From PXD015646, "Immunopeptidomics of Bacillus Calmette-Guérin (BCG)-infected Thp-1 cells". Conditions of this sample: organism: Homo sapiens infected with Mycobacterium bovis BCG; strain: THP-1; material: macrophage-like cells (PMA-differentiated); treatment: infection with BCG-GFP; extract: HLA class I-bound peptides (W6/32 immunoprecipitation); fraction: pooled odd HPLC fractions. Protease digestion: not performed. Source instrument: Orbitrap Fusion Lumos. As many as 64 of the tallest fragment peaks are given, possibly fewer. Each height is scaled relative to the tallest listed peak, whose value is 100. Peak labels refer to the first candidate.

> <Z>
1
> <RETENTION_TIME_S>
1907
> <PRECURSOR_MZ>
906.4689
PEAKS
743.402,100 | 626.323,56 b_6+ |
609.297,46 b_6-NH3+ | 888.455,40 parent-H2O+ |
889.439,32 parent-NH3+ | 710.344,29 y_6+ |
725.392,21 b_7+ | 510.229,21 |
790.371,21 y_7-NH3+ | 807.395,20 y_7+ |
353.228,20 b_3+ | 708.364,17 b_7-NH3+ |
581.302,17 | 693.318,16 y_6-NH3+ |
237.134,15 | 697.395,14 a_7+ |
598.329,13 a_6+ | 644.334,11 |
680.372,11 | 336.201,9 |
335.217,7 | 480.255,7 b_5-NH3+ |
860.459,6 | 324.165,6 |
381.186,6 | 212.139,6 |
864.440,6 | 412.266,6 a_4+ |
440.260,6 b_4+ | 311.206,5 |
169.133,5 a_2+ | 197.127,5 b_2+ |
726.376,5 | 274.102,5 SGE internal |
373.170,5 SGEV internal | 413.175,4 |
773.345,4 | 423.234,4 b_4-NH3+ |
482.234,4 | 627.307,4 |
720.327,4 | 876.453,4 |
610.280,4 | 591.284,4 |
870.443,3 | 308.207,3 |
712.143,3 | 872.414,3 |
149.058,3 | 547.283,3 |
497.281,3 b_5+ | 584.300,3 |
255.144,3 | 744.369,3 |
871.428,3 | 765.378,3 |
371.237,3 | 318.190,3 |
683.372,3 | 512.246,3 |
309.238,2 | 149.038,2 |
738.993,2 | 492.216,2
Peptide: VPRSGEVY
Probability: 99%
Close rivals: nothing close
PTMs: none
Mass error: +1.0 ppm
Residues the ladder does not order: none